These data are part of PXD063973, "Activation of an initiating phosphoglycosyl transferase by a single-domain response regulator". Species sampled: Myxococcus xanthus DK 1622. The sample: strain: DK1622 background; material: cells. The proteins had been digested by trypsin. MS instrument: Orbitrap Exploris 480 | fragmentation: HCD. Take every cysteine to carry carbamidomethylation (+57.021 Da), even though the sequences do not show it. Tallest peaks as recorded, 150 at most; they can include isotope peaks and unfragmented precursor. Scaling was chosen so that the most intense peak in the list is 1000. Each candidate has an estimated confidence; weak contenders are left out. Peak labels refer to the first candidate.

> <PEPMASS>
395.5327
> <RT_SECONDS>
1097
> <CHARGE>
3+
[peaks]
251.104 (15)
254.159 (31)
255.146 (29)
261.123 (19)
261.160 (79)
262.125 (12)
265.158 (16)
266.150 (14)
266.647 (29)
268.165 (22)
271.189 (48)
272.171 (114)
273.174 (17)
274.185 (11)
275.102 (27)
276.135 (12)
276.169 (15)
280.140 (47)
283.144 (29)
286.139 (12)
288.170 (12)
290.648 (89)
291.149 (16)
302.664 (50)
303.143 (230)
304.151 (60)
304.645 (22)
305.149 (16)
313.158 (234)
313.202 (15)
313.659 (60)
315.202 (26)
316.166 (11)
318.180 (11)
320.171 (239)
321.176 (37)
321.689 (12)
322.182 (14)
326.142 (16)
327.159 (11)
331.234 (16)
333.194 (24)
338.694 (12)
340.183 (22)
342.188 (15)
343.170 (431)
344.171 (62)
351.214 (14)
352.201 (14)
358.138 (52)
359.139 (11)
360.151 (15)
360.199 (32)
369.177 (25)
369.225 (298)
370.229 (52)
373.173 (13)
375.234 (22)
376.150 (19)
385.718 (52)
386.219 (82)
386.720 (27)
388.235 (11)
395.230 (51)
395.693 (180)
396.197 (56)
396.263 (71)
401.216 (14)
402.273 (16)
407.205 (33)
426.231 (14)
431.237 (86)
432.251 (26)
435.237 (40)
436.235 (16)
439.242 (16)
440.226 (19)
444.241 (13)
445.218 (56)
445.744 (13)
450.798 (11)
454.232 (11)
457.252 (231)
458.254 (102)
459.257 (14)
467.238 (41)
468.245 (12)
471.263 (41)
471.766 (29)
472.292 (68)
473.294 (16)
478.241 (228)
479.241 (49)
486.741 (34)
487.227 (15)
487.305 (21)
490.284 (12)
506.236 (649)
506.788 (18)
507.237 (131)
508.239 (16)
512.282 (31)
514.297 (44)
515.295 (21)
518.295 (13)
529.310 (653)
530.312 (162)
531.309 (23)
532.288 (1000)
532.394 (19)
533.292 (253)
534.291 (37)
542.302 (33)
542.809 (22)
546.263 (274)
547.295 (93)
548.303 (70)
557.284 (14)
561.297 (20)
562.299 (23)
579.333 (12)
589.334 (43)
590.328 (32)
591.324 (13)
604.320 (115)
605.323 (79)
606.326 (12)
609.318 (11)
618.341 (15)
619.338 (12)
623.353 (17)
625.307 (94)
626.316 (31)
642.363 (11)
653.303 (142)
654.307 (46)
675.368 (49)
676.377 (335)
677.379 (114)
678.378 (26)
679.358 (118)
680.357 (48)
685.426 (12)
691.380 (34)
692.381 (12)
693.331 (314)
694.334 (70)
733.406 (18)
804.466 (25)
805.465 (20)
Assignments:
369.225	y3 +RPP
532.288	y4 +Y
266.647	y4^2
679.358	y5 +F
340.183	y5^2
557.284	y8^2 +RDY
343.170	b3 +ARD
506.236	b4 +Y
653.303	b5 +F
327.159	b5^2
486.741	b7^2 +YR
351.214	y3-18
352.201	y3-17
326.142	b3-17
478.241	a4
625.307	a5
467.238	int(FYR)
344.171	b3 isotope
370.229	y3 isotope
468.245	int(FYR) isotope
479.241	a4 isotope
507.237	b4 isotope
508.239	b4 2nd isotope
533.292	y4 isotope
534.291	y4 2nd isotope
626.316	a5 isotope
654.307	b5 isotope
680.357	y5 isotope
Putative peptide: ARDYFYRPP, probability 99%
Mods: none
Formula: C56H77N15O14
Calculated monoisotopic mass: 1183.5774 Da
Error: -1.0 ppm
Protein's organism: Myxococcus xanthus
Precursor neutral mass: 1183.576 Da
Termini: one end was not made by the enzyme
Order not shown by the fragments: R2-D3